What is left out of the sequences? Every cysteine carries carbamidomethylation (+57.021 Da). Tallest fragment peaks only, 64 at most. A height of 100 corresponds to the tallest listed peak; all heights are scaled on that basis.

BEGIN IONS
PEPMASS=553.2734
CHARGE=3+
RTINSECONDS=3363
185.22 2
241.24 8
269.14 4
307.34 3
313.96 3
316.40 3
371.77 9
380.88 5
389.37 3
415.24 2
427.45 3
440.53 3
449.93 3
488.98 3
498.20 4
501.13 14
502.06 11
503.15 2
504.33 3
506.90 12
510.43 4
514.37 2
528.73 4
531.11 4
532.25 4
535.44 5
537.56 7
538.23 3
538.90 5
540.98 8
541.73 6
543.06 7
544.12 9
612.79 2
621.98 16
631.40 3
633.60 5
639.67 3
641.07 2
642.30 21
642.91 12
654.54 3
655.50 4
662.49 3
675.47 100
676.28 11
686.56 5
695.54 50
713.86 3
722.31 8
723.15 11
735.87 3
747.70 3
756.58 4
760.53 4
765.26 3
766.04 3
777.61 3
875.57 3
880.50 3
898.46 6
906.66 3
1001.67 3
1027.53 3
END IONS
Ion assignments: 241.24 is a2+; 269.14 is b2+; 371.77 is y6-H2O++; 380.88 is y6++; 389.37 is y3+; 488.98 is y8++; 514.37 is b8++; 621.98 is y10++; 631.40 is y5+; 695.54 is y11++; 760.53 is y6+; 875.57 is y7+; 898.46 is b7+; 1027.53 is b8+
Candidate sequences:
1) [Delta:H(2)C(2)]-ELFHETDEEINKK (good)
Modified residues: an acetaldehyde adduct on the N-terminus
Theoretical neutral mass: 1656.7995 Da
Matched intensity: 25%
Cleavages seen: 7 of 12
Measured neutral mass: 1656.798 Da
Order not shown by the fragments: E1-L2, H4-E5, E9-I10, N11-K13

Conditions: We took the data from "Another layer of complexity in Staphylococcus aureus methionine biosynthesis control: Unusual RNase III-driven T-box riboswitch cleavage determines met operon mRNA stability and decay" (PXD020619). Taxon: Staphylococcus aureus subsp. aureus str. Newman. The sample: strain: Newman; material: cells; medium: chemically defined medium without methionine; treatment: methionine addition after methionine deprivation; dose: 10 mM methionine; time: 240 min after methionine addition; method: Orbitrap Elite, label-free. Proteolysis was carried out with trypsin. Method used for fragmentation: CID. Expect fragment mass errors of up to 0.5 m/z.